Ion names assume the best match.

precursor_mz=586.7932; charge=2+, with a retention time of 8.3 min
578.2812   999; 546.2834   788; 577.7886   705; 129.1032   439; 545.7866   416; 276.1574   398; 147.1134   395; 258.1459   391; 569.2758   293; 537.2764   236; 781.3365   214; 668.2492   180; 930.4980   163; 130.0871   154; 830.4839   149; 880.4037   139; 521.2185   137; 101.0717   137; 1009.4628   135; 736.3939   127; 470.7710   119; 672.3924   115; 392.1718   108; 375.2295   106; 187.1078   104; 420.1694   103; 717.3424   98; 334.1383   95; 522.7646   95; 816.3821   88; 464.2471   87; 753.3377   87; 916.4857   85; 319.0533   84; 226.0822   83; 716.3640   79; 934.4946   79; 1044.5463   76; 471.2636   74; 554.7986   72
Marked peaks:
y1+	147.1134
y2+	276.1574
y3+	375.2295
y6+	736.3939
y9++	522.7646
y1-H2O+	129.1032
y1-NH3+	130.0871
y2-H2O+	258.1459
b2-NH3+	226.0822
b4-NH3+	420.1694
b5-NH3+	521.2185
b6-NH3+	668.2492
b6-H2O++	334.1383
b7-NH3+	781.3365
b8-NH3+	880.4037
b9-NH3+	1009.4628
a1+	101.0717
prec-CH4SO++	554.7986
prec-H2O++	577.7886
prec-NH3++	578.2812
Sequence: QNGHTM[Oxidation]LVEK (confident)
PTMs: oxidation on M6; Monoisotopic mass: 1171.5656 Da; Mass error: +5.4 ppm; Share of listed intensity explained: 61%; Bond coverage: 5 of 9; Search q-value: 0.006; Protein: Alanine dehydrogenase (ald, A0A4P6HQC8)

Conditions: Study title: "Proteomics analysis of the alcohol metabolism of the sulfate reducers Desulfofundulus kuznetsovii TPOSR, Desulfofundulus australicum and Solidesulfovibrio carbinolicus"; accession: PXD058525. Digestion was done with trypsin. Peptides were fragmented with HCD and the spectra were recorded on Orbitrap Exploris 480.